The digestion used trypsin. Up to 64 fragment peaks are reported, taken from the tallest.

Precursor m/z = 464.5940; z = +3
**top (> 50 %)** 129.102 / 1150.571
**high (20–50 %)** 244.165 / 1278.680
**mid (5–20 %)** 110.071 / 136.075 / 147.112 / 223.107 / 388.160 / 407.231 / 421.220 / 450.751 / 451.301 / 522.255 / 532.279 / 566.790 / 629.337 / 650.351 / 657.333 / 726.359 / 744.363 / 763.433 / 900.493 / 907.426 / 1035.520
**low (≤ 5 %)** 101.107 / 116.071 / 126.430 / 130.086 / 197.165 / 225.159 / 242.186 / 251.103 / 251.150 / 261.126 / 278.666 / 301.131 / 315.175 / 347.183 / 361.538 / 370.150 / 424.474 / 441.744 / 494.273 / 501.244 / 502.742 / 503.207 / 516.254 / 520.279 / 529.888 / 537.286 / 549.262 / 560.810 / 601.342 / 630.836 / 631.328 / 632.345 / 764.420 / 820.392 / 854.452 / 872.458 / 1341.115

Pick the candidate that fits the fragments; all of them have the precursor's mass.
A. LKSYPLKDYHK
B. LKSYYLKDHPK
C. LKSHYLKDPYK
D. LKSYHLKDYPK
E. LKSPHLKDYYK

Final answer: D, LKSYHLKDYPK. Count the b and y ions that match: 7 for A, 8 for B, 11 for C, 13 for D and 5 for E.

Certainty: near certain
Annotation: imm(K) (101.107) | imm(H) (110.071) | y1-18 (129.102) | y1-17 (130.086) | imm(Y) (136.075) | y1 (147.112) | int SY-28 (223.107) | b2-17 (225.159) | b2 (242.186) | y2 (244.165) | int SY (251.103) | int HL (251.150) | int YH (301.131) | b5^2 (315.175) | int SYH-18 (370.150) | int SYH (388.160) | y3 (407.231) | y7-18^2 (441.744) | y7^2 (450.751) | int HLKD (494.273) | int SYHL (501.244) | int KSYH (516.254) | int LKDY (520.279) | y4 (522.255) | y8^2 (532.279) | y9-18^2 (566.790) | a5 (601.342) | b5 (629.337) | y10-18^2 (630.836) | y10-17^2 (631.328) | y5-18 (632.345) | y5 (650.351) | y6 (763.433) | y7 (900.493) | y10 (1278.680)